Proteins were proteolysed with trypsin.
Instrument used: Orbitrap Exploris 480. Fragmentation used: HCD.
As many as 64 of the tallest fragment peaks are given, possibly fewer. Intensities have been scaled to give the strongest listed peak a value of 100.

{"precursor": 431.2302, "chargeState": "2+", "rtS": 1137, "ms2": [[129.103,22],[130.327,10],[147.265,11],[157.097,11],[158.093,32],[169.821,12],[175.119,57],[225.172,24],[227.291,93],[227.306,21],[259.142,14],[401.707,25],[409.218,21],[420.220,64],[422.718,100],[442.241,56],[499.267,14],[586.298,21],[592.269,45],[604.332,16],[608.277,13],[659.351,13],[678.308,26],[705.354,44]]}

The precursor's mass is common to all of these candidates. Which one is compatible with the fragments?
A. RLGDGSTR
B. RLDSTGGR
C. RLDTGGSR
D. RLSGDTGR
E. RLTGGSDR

Option A, RLGDGSTR. Matched b and y ion counts: 7 for A, 3 for B, 3 for C, 3 for D and 3 for E.

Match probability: 99%
Assigned peaks: 158.093 [y1-NH3], 175.119 [y1], 259.142 [y2-NH3], 420.220 [y4], 422.718 [precursor-NH3++], 442.241 [b4], 499.267 [b5], 586.298 [b6], 592.269 [y6], 705.354 [y7]